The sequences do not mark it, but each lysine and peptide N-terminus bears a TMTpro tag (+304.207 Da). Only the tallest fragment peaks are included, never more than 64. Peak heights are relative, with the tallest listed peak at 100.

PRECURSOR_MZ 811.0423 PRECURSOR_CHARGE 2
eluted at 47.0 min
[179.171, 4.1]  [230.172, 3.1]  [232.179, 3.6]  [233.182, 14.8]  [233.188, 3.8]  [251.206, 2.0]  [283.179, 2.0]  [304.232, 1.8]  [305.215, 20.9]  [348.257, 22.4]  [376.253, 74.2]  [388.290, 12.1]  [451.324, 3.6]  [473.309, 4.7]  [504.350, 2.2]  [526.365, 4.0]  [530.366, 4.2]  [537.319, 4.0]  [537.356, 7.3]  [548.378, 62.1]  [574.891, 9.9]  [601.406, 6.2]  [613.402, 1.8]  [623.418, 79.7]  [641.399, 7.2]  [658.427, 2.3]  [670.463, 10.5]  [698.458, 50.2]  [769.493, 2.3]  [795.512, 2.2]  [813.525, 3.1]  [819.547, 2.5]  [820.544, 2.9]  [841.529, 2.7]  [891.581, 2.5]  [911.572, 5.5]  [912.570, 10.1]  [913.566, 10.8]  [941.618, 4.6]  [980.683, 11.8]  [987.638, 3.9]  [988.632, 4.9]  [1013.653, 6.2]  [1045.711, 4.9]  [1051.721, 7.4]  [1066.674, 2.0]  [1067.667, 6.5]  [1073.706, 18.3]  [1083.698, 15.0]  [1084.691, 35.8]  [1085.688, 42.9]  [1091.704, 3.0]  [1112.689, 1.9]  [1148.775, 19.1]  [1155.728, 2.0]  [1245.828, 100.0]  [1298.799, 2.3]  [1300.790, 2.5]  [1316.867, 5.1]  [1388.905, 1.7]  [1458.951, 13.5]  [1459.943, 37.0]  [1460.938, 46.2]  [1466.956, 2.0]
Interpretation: APPAKPK, probability 99%
Modifications: only the fixed ones; Theoretical neutral mass: 1620.0544 Da; Cleavages seen: 6 of 6; Organism: Mus musculus; Neutral mass: 1620.070 Da; Stretches of unproven order: none
Labelled peaks: 1245.828 y6+; 623.418 y6++; 376.253 b1+; 548.378 y2+; 698.458 internal PPAK; 348.257 a1+; 305.215 intact tag; 1148.775 y5+; 1073.706 b5+; 980.683 y3+; 574.891 y5++; 1051.721 y4+; 537.356 b5++; 641.399 b4+; 601.406 internal PAK; 1045.711 a5+; 473.309 b2+; 530.366 y2-H2O+; 526.365 y4++; 451.324 y1+; 795.512 internal PPAKP; 504.350 internal AK; 613.402 a4+

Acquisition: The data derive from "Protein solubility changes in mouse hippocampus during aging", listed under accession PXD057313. Taxon: Mus musculus. The sample: run type: fraction series; material: hippocampus; fraction: 15. Digestion enzyme: trypsin. Instrument: Orbitrap Exploris 480; fragmentation: HCD.